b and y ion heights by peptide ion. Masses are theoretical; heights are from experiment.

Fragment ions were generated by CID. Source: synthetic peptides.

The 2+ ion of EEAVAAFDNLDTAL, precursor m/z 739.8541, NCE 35
259.092 2 b2
304.187 3 y3
330.130 8 b3
419.214 8 y4
429.198 20 b4
500.235 20 b5
532.298 6 y5
571.272 72 b6
646.341 14 y6
718.341 100 b7
761.368 57 y7
833.368 15 b8
908.436 99 y8
947.411 8 b9
979.473 34 y9
1050.510 55 y10
1060.495 25 b10
1149.579 5 y11
1175.521 16 b11
1220.616 16 y12
1276.569 23 b12
1347.606 14 b13
1349.658 1 y13

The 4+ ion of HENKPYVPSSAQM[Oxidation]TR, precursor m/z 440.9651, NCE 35
138.587 1 y2(2+)
170.420 1 b4(3+)
175.119 3 y1
191.079 1 b3(2+)
212.105 2 y3(2+)
255.127 1 b4(2+)
257.126 1 b6(3+)
267.109 8 b2
276.134 42 y4(2+)
276.167 42 y2
290.149 1 b7(3+)
311.652 22 y5(2+)
322.500 1 b8(3+)
351.510 2 b9(3+)
355.169 6 y6(2+)
380.521 2 b10(3+)
381.152 2 b3
385.185 1 b6(2+)
398.685 100 y7(2+)
404.200 23 b11(3+)
423.202 52 y3
434.719 1 b7(2+)
446.886 5 b12(3+)
447.211 5 y8(2+)
460.903 1 y12(3+)
483.246 1 b8(2+)
495.898 49 b13(3+)
498.917 1 y13(3+)
509.247 1 b4
526.762 15 b9(2+)
529.580 21 b14(3+)
551.261 80 y4
570.278 58 b10(2+)
605.796 42 b11(2+)
606.299 38 b5
622.298 5 y5
669.826 9 b12(2+)
690.851 1 y12(2+)
709.330 1 y6
743.343 1 b13(2+)
769.363 1 b6
793.867 1 b14(2+)
796.362 1 y7
812.393 1 y14(2+)
868.431 1 b7
893.415 1 y8
965.484 1 b8
992.483 1 y9

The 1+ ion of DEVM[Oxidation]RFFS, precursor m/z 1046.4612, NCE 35
344.145 1 b3
400.187 1 y3
491.181 1 b4
556.288 3 y4
647.282 6 b5
703.323 2 y5
794.350 5 b6
802.392 37 y6
931.434 100 y7
941.419 30 b7

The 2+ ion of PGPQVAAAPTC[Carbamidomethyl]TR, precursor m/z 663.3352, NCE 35
252.134 1 b3
276.167 1 y2
353.171 1 y6(2+)
380.193 18 b4
424.208 1 y8(2+)
436.197 3 y3
479.261 36 b5
537.245 2 y4
550.298 21 b6
586.298 47 y11(2+)
614.809 3 y12(2+)
621.336 21 b7
634.298 70 y5
692.373 27 b8
705.335 43 y6
776.372 53 y7
789.425 1 b9
847.409 100 y8
890.473 1 b10
946.477 27 y9
1050.504 1 b11
1074.536 3 y10
1151.551 1 b12
1171.589 1 y11
1228.610 2 y12

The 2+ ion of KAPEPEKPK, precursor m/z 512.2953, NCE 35
200.139 16 b2
244.166 10 y2
251.155 3 y4(2+)
262.147 1 b5(2+)
372.261 14 y3
412.729 67 y7(2+)
426.235 4 b4
439.243 17 b8(2+)
448.248 100 y8(2+)
598.356 42 y5
652.330 10 b6
780.425 13 b7
824.451 94 y7
895.488 32 y8

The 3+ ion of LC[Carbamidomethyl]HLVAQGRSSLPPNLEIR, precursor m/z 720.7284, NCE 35
206.094 1 b3(2+)
209.126 1 y3(2+)
262.636 3 b4(2+)
265.668 2 y4(2+)
274.122 5 b2
288.203 13 y2
312.170 2 b5(2+)
371.216 6 y6(2+)
411.181 24 b3
417.246 4 y3
419.743 38 y7(2+)
440.229 5 b8(2+)
476.285 7 y8(2+)
518.279 12 b9(2+)
524.265 21 b4
530.330 8 y4
563.317 8 y10(2+)
605.311 21 b11(2+)
623.333 26 b5
641.367 11 y11(2+)
644.373 9 y5
661.854 46 b12(2+)
669.878 22 y12(2+)
694.370 12 b6
710.380 9 b13(2+)
733.907 7 y13(2+)
741.425 16 y6
769.426 78 y14(2+)
815.928 1 b15(2+)
818.960 93 y15(2+)
822.429 10 b7
838.478 58 y7
872.470 8 b16(2+)
875.502 97 y16(2+)
879.451 4 b8
936.991 17 b17(2+)
944.032 100 y17(2+)
951.562 11 y8
993.533 2 b18(2+)
1035.552 4 b9
1038.594 5 y9
1125.626 5 y10
1209.616 2 b11
1281.727 1 y11
1322.700 19 b12
1419.753 1 b13

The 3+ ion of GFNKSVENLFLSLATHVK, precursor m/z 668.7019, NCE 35
192.124 1 y3(2+)
205.097 1 b2
224.121 1 b4(2+)
246.181 5 y2
278.166 1 y5(2+)
317.171 1 b6(2+)
319.140 2 b3
334.708 2 y6(2+)
378.224 4 y7(2+)
383.240 8 y3
434.766 8 y8(2+)
438.714 5 b8(2+)
447.235 16 b4
484.288 30 y4
495.256 22 b9(2+)
508.300 12 y9(2+)
534.267 4 b5
555.325 73 y5
564.842 6 y10(2+)
568.790 15 b10(2+)
621.864 8 y11(2+)
625.332 11 b11(2+)
633.336 6 b6
668.848 1 b12(2+)
686.385 4 y12(2+)
725.390 1 b13(2+)
755.441 100 y7
760.909 2 b14(2+)
762.378 12 b7
779.435 16 y14(2+)
811.433 14 b15(2+)
843.483 13 y15(2+)
868.525 69 y8
876.421 15 b8
879.962 7 b16(2+)
900.504 11 y16(2+)
929.497 28 b17(2+)
989.505 30 b9
1015.594 23 y9
1128.678 1 y10
1136.573 18 b10
1242.720 1 y11
1249.658 4 b11
1336.690 1 b12
1371.763 1 y12
1449.774 1 b13
1520.811 1 b14
1621.858 1 b15

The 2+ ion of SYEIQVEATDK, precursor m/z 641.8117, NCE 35
251.103 35 b2
262.140 7 y2
282.137 1 y5(2+)
331.671 1 y6(2+)
363.187 15 y3
380.145 53 b3
395.701 3 y7(2+)
434.225 38 y4
452.243 4 y8(2+)
493.229 42 b4
516.764 8 y9(2+)
563.267 57 y5
598.296 4 y10(2+)
621.288 25 b5
662.336 61 y6
720.356 30 b6
790.394 100 y7
849.399 21 b7
903.478 85 y8
920.436 13 b8
1021.484 9 b9
1032.521 94 y9
1136.511 6 b10
1195.584 1 y10

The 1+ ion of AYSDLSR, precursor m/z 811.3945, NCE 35
235.108 1 b2
262.151 3 y2
322.140 2 b3
375.235 100 y3
437.167 10 b4
490.262 8 y4
550.251 14 b5
577.294 8 y5
637.283 10 b6
740.357 5 y6

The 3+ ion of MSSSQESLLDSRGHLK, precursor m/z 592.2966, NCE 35
199.132 1 y3(2+)
219.080 7 b2
260.197 1 y2
306.112 1 b3
349.209 5 y6(2+)
393.144 10 b4
397.256 1 y3
406.722 1 y7(2+)
454.277 1 y4
463.264 3 y8(2+)
519.806 5 y9(2+)
521.202 4 b5
563.322 7 y10(2+)
610.378 1 y5
627.844 9 y11(2+)
650.245 2 b6
661.306 1 b12(2+)
689.817 1 b13(2+)
691.873 8 y12(2+)
697.410 2 y6
735.389 15 y13(2+)
737.277 3 b7
758.346 1 b14(2+)
778.905 100 y14(2+)
812.437 1 y7
814.888 5 b15(2+)
822.421 95 y15(2+)
850.361 1 b8
925.521 1 y8
963.445 1 b9
1038.605 1 y9
1078.472 1 b10
1125.637 1 y10
1165.504 1 b11
1382.739 1 y12

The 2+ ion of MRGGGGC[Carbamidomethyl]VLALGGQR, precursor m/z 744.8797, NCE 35
288.149 19 b2
303.178 3 y2
345.170 9 b3
360.199 9 y3
388.171 4 b8(2+)
402.192 12 b4
407.251 8 y8(2+)
417.220 40 y4
444.713 12 b9(2+)
459.213 8 b5
480.231 8 b10(2+)
487.266 11 y9(2+)
516.235 13 b6
530.305 45 y5
544.287 11 y11(2+)
565.284 9 b12(2+)
593.795 19 b13(2+)
601.309 61 y13(2+)
601.342 61 y6
657.824 20 b14(2+)
676.265 22 b7
679.359 41 y14(2+)
714.426 100 y7
775.334 20 b8
813.494 24 y8
888.418 40 b9
959.455 40 b10
973.525 15 y9
1030.546 15 y10
1072.539 60 b11
1087.568 10 y11
1129.561 27 b12
1144.589 9 y12
1186.582 15 b13
1201.611 91 y13
1314.641 49 b14
1357.712 1 y14